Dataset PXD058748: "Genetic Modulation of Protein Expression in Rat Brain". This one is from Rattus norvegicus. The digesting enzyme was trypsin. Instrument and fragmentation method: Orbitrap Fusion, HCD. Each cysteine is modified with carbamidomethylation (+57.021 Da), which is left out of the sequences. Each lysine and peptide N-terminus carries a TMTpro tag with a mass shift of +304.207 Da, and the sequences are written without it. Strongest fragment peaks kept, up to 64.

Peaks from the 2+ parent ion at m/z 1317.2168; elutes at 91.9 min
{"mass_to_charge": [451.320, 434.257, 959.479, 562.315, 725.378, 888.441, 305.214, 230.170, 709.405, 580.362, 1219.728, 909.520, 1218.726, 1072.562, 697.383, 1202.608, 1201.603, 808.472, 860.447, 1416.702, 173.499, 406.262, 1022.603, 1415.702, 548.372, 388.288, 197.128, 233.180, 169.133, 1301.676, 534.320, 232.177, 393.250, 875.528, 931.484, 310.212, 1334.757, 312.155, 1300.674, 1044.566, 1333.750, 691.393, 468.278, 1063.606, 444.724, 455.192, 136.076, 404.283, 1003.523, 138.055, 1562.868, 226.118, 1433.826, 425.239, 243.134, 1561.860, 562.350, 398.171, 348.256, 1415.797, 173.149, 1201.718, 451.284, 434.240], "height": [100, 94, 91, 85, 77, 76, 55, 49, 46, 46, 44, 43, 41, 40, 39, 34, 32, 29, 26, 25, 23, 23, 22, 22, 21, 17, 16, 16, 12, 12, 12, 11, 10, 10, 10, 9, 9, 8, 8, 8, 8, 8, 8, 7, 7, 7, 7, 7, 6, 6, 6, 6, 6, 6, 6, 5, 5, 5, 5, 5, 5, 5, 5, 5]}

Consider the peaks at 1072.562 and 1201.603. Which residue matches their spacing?
Delta = 129.041; match: glutamate (E) (residue mass 129.043).

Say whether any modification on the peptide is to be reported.
No modification to report.

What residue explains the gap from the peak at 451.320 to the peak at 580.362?
The gap equals 129.042 and corresponds to glutamate (E), which has a residue mass of 129.043.

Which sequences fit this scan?
- EQYYAIEVDPVLTVEEK | 99%

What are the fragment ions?
451.320 y1 | 434.257 b1 | 959.479 b5 | 562.315 b2 | 725.378 b3 | 888.441 b4 | 305.214 whole tag | 709.405 y3 | 580.362 y2 | 1219.728 y8 iso1 | 909.520 y5 | 1218.726 y8 | 1072.562 b6 | 697.383 a3 | 1202.608 b7 iso1 | 1201.603 b7 | 808.472 y4 | 860.447 a4 | 1416.702 b9 iso1 | 406.262 a1 | 1022.603 y6 | 1415.702 b9 | 197.128 PV internal | 169.133 PV-28 internal | 1301.676 b8 iso1 | 534.320 a2 | 931.484 a5 | 310.212 PVL internal | 1334.757 y9 iso1 | 312.155 VDP internal | 1300.674 b8 | 1044.566 a6 | 1333.750 y9 | 691.393 y3-18 | 455.192 QYY internal | 136.076 Y immonium | 1562.868 y11 iso1 | 425.239 DPVL internal | 243.134 IE internal | 1561.860 y11 | 562.350 y2-18 | 398.171 YYA internal | 1415.797 y10-17

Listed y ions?
y1, y2, y3, y4, y5, y6, y8, y9 and y11.

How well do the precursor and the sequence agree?
The deviation from the calculated m/z of 1317.2139 is +2.2 ppm.

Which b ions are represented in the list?
b1, b2, b3, b4, b5, b6, b7, b8 and b9.

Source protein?
5'-nucleotidase (Nt5c3a, A6K120), residues 124 to 140.